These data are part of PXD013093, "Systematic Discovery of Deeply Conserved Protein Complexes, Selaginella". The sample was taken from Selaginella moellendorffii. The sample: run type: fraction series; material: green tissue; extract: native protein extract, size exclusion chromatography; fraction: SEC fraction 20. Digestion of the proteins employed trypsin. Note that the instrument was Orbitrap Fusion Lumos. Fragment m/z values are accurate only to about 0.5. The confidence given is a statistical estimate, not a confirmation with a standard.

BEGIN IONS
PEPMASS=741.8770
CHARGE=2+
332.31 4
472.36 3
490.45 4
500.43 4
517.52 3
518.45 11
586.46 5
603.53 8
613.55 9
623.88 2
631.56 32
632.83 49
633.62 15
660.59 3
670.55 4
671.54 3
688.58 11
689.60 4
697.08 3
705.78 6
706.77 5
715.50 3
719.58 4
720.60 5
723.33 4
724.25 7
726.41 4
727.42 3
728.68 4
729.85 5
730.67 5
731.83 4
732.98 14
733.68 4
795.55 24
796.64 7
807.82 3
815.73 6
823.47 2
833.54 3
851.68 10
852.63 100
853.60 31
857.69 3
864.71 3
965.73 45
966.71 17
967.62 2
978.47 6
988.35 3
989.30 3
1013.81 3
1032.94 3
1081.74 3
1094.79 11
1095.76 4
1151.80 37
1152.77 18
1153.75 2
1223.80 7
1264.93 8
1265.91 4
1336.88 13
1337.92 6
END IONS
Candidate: AFLGELGYDDAAIK
Probability correct: 99%
Modifications: none; Molecular formula: C68H103N15O22; Calculated monoisotopic mass: 1481.7402 Da; Error: -0.5 ppm; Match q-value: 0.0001; Order taken from the database: A1-F2
Peak identities:
332.31 b3
490.45 a5
517.52 y5
518.45 b5
603.53 a6
613.55 b6-18
631.56 b6
632.83 y12^2
660.59 a7
670.55 b7-18
688.58 b7
689.60 b7 isotope
732.98 precursor-18^2
795.55 y7
796.64 y7 isotope
833.54 b8-18
851.68 b8
852.63 y8
853.60 y8 isotope
965.73 y9
966.71 b9
967.62 b9 isotope
1081.74 b10
1094.79 y10
1095.76 y10 isotope
1151.80 y11
1152.77 b11
1153.75 b11 isotope
1223.80 b12
1264.93 y12
1265.91 y12 isotope
1336.88 b13
1337.92 b13 isotope